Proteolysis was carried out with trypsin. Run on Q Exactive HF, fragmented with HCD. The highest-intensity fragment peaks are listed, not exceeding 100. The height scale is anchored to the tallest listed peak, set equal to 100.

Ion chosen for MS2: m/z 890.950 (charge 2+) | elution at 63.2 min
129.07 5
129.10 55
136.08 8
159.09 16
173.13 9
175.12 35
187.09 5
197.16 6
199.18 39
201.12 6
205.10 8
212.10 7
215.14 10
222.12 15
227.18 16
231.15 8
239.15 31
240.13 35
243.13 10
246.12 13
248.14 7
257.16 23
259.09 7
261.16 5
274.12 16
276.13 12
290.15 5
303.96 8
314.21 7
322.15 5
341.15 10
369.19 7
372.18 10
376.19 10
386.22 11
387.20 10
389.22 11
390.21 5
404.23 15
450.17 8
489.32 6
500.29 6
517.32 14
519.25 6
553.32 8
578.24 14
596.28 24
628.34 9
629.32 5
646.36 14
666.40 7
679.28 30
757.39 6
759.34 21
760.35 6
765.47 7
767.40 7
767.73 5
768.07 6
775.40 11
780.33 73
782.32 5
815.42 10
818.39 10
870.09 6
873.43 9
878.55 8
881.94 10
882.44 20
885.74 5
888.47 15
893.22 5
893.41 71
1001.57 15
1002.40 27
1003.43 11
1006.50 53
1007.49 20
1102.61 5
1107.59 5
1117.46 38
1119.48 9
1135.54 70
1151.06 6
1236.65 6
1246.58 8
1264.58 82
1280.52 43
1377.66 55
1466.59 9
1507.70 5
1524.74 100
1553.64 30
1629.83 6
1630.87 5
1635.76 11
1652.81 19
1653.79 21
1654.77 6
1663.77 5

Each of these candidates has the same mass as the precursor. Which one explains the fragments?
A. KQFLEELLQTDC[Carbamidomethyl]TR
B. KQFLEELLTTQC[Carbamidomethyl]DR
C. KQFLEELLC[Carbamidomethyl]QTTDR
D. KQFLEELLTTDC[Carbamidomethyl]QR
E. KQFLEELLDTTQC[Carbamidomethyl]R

B fits best. Series b and y, matched ions: 16 for A, 21 for B, 17 for C, 19 for D and 16 for E.

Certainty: 99%
Peak labels:
  1524.74 y12+
  1264.58 y10+
  780.33 y6+
  893.41 y7+
  1135.54 y9+
  1377.66 y11+
  1006.50 y8+
  175.12 y1+
  240.13 b2-NH3+
  239.15 b2-H2O+
  679.28 y5+
  257.16 b2+
  882.44 parent-NH3++
  1652.81 y13+
  404.23 b3+
  1001.57 b8+
  888.47 b7+
  578.24 y4+
  517.32 b4+
  646.36 b5+
  276.13 int(QF)
  386.22 b3-H2O+
  389.22 int(QFL)
  1635.76 y13-NH3+
  775.40 b6+
  215.14 int(LT)
  881.94 parent-H2O++
  818.39 y13-NH3++
  243.13 int(LE)
  387.20 b3-NH3+
  628.34 b5-H2O+
  1246.58 y10-H2O+
  450.17 y3+
  259.09 int(EE)
  248.14 int(QF-CO)
  500.29 b4-NH3+
  519.25 int(FLEE)
  757.39 b6-H2O+
  489.32 a4+
  1102.61 b9+
  290.15 y2+
  1507.70 y12-NH3+
Another precursor seems to contribute: LISWYDNEYGYSNR, 2+, precursor 890.40. Ions: b2+ 227.18, b3+ 314.21, y3+ 376.19, y5+ 596.28, y6+ 759.34, y9+ 1117.46, y10+ 1280.52, y11+ 1466.59, y12+ 1553.64